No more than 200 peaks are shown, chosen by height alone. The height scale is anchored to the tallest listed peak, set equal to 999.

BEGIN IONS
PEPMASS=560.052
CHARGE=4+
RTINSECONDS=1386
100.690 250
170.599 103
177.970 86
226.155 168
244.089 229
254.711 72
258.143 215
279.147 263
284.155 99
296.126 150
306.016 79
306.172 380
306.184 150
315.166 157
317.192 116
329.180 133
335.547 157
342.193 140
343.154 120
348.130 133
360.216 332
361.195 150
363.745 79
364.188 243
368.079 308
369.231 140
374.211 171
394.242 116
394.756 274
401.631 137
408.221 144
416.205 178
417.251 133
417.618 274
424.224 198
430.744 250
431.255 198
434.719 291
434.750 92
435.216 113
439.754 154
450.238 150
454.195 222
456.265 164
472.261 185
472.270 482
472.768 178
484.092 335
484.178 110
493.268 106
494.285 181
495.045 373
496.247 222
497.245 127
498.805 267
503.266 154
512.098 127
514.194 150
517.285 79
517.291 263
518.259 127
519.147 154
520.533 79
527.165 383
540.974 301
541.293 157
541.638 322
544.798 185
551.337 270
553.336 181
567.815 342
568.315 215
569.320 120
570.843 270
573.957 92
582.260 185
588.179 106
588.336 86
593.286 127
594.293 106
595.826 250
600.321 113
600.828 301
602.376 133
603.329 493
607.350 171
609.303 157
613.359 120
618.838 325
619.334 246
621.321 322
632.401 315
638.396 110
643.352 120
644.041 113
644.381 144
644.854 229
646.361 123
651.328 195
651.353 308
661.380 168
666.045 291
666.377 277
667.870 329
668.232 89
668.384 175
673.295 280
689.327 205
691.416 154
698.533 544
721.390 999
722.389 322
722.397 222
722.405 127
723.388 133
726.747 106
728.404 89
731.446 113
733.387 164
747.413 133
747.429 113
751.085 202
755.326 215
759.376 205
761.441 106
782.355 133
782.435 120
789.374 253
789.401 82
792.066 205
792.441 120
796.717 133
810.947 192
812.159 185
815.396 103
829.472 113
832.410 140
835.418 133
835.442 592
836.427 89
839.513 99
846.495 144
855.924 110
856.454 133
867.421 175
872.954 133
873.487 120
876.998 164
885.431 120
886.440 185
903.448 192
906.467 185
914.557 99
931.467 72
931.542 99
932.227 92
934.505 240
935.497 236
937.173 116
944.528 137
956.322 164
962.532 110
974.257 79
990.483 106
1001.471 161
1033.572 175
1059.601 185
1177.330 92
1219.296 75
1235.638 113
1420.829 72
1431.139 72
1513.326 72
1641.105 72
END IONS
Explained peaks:
496.247 → y4
721.390 → y6
361.195 → y6²⁺
835.442 → y7
279.147 → y7³⁺
934.505 → y8
1033.572 → y9
517.291 → y9²⁺
567.815 → y10²⁺
667.870 → y12²⁺
810.947 → y15²⁺
540.974 → y15³⁺
244.089 → b2
832.410 → b7
903.448 → b8
315.166 → y3-H2O
364.188 → b6-H2O²⁺
815.396 → b7-NH3
886.440 → b8-NH3
643.352 → b12-H2O²⁺
374.211 → internal PIY
450.238 → internal YKSA
503.266 → internal NPKY
518.259 → internal PKYE
568.315 → y10²⁺ iso1
722.389 → y6 iso1
722.397 → y6 iso1
723.388 → y6 iso2
What it could be:
1. ENPIYKSAVTTVVNPKYEGK (0.99)
Modified residues: none
Calculated monoisotopic mass: 2236.1739 Da
Share of listed intensity explained: 22%
Neutral mass: 2236.179 Da
Order taken from the database: E1-N2, P3-Y5, K6-S7, V9-T10, P15-K16, Y17-K20

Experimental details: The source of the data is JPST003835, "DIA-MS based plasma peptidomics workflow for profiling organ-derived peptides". Sample: Mus musculus. Recorded for this sample: material: kidney; extract: endogenous peptide extract. Undigested sample; no protease applied. Acquisition was done on timsTOF HT.